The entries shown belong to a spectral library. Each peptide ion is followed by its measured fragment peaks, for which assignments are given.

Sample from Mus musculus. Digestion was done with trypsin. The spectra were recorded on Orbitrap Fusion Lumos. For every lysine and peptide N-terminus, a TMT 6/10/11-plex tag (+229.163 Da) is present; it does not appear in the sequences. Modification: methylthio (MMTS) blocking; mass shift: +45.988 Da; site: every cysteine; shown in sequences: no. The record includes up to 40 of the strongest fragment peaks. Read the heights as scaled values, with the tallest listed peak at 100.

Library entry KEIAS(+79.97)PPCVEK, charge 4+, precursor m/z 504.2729
173.149 / 1
176.159 / 1
178.322 / 3
230.170 / 22 = whole tag
244.157 / 1 = y(2)-H2O++
313.243 / 1
314.544 / 1
329.182 / 1
330.270 / 2
332.192 / 2
333.189 / 1
346.561 / 1
346.895 / 32
347.205 / 1
349.218 / 1
358.739 / 4 = b(2)++
376.275 / 18 = y(1)
379.246 / 1
386.260 / 1
401.283 / 1
415.281 / 4 = b(3)++
450.799 / 2 = b(4)++
469.296 / 1
471.312 / 2
485.310 / 17 = b(5)-H3PO4++
486.323 / 48
487.307 / 100 = y(2)-H2O
511.841 / 5
519.839 / 2
533.836 / 10 = b(6)-H3PO4++
604.386 / 7 = y(3)
616.873 / 3
642.864 / 3
656.861 / 4 = b(8)-H3PO4++
753.383 / 4 = y(4)
850.435 / 1 = y(5)
Conf.: 99%

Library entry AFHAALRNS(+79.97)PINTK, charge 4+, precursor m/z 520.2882
110.071 / 57 = imm H
183.149 / 13
230.170 / 27 = whole tag
279.173 / 54
293.171 / 91 = b(3)++
299.061 / 30
301.207 / 22 = b(1)
328.689 / 27 = b(4)++
364.208 / 15 = b(5)++
376.275 / 47 = y(1)
393.891 / 84
399.894 / 9
416.037 / 11
416.910 / 34
420.280 / 12 = a(2)
426.241 / 19
448.275 / 95 = b(2)
454.604 / 29
477.323 / 54 = y(2)
487.263 / 27
487.638 / 17
524.293 / 15
555.822 / 9 = b(8)++
574.339 / 18 = y(3)-NH3
585.335 / 21 = b(3)
590.332 / 84 = b(9)-H3PO4++
591.366 / 100 = y(3)
595.330 / 17
599.337 / 10
602.335 / 11
638.859 / 15 = b(10)-H3PO4++
654.386 / 10
662.898 / 25 = y(10)-H3PO4++
681.403 / 16
690.407 / 9
695.401 / 10 = b(11)-H3PO4++
698.417 / 23 = y(11)-H3PO4++
707.423 / 9
730.391 / 16
801.502 / 24 = y(5)
Conf.: 99%

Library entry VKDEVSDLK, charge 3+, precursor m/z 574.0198
230.170 / 51 = whole tag
247.196 / 9
248.181 / 6
329.239 / 5 = b(1)
365.273 / 5
376.275 / 20 = y(1)
401.265 / 69 = b(3)++
445.260 / 6
451.789 / 7
465.786 / 43 = b(4)++
487.841 / 10
489.359 / 38 = y(2)
501.323 / 8
515.320 / 13 = b(5)++
546.308 / 17
549.326 / 12
549.577 / 11
553.829 / 13
554.080 / 5
568.015 / 16 = precursor-H2O+++
604.386 / 8 = y(3)
616.350 / 46 = b(7)++
650.036 / 6
672.892 / 10 = b(8)++
691.418 / 22 = y(4)
696.410 / 14 = y(8)++
745.944 / 14
772.953 / 14
774.457 / 9
781.462 / 46
781.962 / 100
783.467 / 71
790.487 / 12 = y(5)
919.528 / 27 = y(6)
1034.554 / 5 = y(7)
1074.566 / 6
1231.690 / 7 = b(7)
1403.794 / 6
1405.790 / 9
1411.803 / 7
Conf.: 99%

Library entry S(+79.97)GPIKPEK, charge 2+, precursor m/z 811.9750
102.055 / 4 = imm E
110.071 / 3
158.136 / 2
173.149 / 5
175.119 / 2
175.156 / 3
176.159 / 5
230.170 / 18 = whole tag
241.082 / 3
248.180 / 2
376.275 / 5 = y(1)
388.698 / 3
397.168 / 2 = b(1)
602.370 / 9 = y(3)
613.897 / 4 = y(7)++
662.403 / 3
675.413 / 4
676.917 / 5
682.692 / 2
748.992 / 3
753.984 / 2
762.988 / 100 = precursor-H3PO4++
765.451 / 2
766.903 / 2
767.398 / 2
771.994 / 18
779.102 / 2
779.435 / 3
791.444 / 2
806.102 / 2
923.606 / 3 = b(5)-H3PO4
959.626 / 2 = y(4)
1226.786 / 2 = y(7)
1295.804 / 3
1337.817 / 2
1349.816 / 5
1352.826 / 4
1366.842 / 4
1367.840 / 5
1370.850 / 3
Conf.: 95%

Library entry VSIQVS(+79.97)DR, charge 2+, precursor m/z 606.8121
175.119 / 6 = y(1)
230.170 / 3 = whole tag
301.244 / 2 = a(1)
329.238 / 2 = b(1)
416.270 / 2 = b(2)
529.354 / 2 = b(3)
548.819 / 2
549.311 / 2
557.824 / 100 = precursor-H3PO4++
566.829 / 2
657.413 / 3 = b(4)
786.410 / 4 = y(7)-H3PO4
885.478 / 2
940.529 / 5 = b(7)-H3PO4
956.514 / 2
957.514 / 5
959.524 / 3
960.522 / 3
Conf.: 99%